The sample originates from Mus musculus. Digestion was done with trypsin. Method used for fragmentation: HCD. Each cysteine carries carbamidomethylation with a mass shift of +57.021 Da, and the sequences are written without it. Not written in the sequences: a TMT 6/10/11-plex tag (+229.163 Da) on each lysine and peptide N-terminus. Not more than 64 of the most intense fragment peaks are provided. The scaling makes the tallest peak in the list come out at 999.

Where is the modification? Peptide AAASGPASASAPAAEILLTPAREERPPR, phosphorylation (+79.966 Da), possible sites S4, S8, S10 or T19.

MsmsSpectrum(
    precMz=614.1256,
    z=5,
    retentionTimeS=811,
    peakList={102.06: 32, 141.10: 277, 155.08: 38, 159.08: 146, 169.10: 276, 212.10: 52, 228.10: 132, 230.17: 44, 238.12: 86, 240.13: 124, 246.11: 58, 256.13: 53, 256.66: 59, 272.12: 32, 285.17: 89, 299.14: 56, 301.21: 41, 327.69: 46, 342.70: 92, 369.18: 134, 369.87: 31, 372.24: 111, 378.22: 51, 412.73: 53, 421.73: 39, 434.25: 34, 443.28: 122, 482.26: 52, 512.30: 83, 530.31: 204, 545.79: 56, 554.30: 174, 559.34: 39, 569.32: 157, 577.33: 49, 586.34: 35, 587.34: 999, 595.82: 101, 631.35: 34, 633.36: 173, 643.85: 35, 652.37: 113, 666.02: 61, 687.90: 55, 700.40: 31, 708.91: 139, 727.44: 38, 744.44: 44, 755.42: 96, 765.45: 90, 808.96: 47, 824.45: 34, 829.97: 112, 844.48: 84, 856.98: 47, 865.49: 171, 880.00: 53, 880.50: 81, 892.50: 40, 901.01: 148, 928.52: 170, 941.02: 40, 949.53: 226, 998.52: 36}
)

The fragment evidence, y17+++ at 666.02 and y17++ at 998.52, agrees with T19 but not with S10. T19 accounts for y17+++ at 666.02 and y17++ at 998.52, which S8 cannot do. The evidence from b4 at 530.31, b5 at 587.34 and b7 at 755.42 fits T19 and not S4. The site is T19, and the peptide is written AAASGPASASAPAAEILLT[Phospho]PAREERPPR.

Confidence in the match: 0.99
Annotation:
102.06	immonium E
141.10	int PA-CO
155.08	int GP
159.08	int AS
169.10	int PA
228.10	int SAS-H2O
230.17	cleaved tag
238.12	int PAS-H2O
240.13	int APA
246.11	int SAS
256.13	int PAS
272.12	int AAE
301.21	b1
327.69	y5++
369.18	int PAAE
369.87	y9+++
372.24	b2
443.28	b3
482.26	int PAAEI
512.30	b4-H2O
530.31	b4
545.79	y9-NH3++
554.30	y9++
559.34	a5
569.32	b5-H2O
587.34	b5
595.82	y10-H3PO4++
652.37	y11-H3PO4++
666.02	y17+++
708.91	y12-H3PO4++
755.42	b7
765.45	y13-H3PO4++
824.45	b8-H2O
829.97	y14-H3PO4++
865.49	y15-H3PO4++
901.01	y16-H3PO4++
949.53	y17-H3PO4++
998.52	y17++